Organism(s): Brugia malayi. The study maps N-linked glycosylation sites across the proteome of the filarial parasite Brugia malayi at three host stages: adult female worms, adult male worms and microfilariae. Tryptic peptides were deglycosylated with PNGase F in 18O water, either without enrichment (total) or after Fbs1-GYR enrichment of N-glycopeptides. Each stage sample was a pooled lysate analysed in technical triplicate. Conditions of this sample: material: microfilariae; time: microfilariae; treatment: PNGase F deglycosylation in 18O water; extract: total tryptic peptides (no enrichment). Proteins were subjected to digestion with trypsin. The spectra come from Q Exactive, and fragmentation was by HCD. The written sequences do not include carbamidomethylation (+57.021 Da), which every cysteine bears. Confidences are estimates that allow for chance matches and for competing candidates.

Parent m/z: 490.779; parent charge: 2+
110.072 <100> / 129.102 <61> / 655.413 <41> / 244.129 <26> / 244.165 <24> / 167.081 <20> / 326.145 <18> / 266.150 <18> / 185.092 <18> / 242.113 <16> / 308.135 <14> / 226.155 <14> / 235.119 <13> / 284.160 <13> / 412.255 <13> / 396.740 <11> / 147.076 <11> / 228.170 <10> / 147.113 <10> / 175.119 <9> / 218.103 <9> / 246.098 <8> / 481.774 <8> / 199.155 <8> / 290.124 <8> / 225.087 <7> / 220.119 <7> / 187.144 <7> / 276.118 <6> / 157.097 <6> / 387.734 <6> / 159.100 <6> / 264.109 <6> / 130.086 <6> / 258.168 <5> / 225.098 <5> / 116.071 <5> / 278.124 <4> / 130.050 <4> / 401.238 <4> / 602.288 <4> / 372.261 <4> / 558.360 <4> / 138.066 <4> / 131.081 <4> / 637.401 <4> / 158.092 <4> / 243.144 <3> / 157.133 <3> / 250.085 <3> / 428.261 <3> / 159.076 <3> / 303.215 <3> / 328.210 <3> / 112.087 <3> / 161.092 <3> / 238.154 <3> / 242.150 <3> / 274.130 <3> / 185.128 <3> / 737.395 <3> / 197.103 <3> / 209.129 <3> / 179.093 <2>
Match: TSHPSVKPK
Reliability: firm, 99%
Lower-ranked matches: none
Mods: none
Chemical formula: C43H73N13O13
Calculated monoisotopic mass: 979.5451 Da
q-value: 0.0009
Protein match: D-lactate dehydratase (Bm1804, A0A0H5S602)
Position in protein: 157-165
Taxon: Brugia malayi
Cleavage: one end was not made by the enzyme
Order not shown by the fragments: T1-S2, S5-V6
Peaks accounted for: 110.072 imm(H), 129.102 y(1)-H2O, 130.086 y(1)-NH3, 147.113 y(1), 161.092 a(2), 226.155 y(2)-H2O, 244.165 y(2), 266.150 int PSV-H2O, 284.160 int PSV, 308.135 b(3)-H2O, 326.145 b(3), 328.210 y(6)(2+), 372.261 y(3), 387.734 y(7)-H2O(2+), 396.740 y(7)(2+), 412.255 int PSVK, 481.774 parent-H2O(2+), 558.360 y(5), 637.401 y(6)-H2O, 655.413 y(6), 737.395 b(7)